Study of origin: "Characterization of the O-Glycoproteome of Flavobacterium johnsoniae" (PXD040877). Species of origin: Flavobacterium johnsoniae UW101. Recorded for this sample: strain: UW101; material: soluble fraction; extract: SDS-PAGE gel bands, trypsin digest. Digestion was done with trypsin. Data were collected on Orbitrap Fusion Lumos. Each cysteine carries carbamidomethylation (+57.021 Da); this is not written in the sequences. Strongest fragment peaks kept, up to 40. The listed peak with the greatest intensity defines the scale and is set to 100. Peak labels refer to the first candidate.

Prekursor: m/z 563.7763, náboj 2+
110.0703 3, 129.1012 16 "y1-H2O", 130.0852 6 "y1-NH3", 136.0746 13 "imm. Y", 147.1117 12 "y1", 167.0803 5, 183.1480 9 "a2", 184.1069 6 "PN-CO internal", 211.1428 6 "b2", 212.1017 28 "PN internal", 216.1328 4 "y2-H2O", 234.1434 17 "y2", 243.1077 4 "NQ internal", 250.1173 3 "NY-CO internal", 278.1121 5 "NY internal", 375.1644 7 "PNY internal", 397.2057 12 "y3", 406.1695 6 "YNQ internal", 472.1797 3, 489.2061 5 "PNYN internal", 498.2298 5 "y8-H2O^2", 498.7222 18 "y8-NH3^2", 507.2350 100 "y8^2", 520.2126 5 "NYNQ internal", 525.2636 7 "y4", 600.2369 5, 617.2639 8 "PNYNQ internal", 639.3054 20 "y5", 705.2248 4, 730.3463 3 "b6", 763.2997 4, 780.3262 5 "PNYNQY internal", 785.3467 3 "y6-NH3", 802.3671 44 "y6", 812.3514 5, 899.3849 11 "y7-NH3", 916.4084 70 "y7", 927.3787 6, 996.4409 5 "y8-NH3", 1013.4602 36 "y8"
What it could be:
1) IPNYNQYSK: 99%
Molecular formula: C51H75N13O16
Error: -6.6 ppm
Intensity explained: 93%
Cleavages seen: 8 of 8
Organism: Flavobacterium johnsoniae
Measured neutral mass: 1125.538 Da